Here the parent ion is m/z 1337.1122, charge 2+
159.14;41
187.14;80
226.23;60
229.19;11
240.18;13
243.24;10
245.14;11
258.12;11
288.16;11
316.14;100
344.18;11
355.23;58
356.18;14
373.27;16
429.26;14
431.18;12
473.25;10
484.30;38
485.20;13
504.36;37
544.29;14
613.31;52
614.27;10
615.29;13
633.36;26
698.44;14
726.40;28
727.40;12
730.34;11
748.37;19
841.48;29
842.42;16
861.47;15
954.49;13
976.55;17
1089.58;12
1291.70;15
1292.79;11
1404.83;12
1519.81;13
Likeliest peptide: DAELPQEEEIDLSDIDLDEKDEL
Est. probability: 0.99
Explained intensity: 49%; Bond coverage: 12 of 22; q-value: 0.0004; Protein match: protein disulfide-isomerase (412526, A0A7M7R900); Residues: 405-427; Precursor neutral mass: 2672.210 Da
Fragment matches: 504.36 -> y4; 633.36 -> y5; 748.37 -> y6; 861.47 -> y7; 976.55 -> y8; 1089.58 -> y9; 1291.70 -> y11; 1404.83 -> y12; 1519.81 -> y13; 187.14 -> b2; 316.14 -> b3; 429.26 -> b4; 243.24 -> y2-18; 615.29 -> y5-18; 730.34 -> y6-18; 159.14 -> a2; 288.16 -> a3; 1292.79 -> y11 13C

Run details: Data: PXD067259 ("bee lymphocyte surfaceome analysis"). Taxon: Apis mellifera. The sample: material: hemocytes; extract: cell-surface tryptic shaving peptides. The protease used was trypsin. Instrument: Orbitrap Exploris 240 (fragmentation by HCD). Fragments were measured at unit resolution, so match them within 0.5 m/z.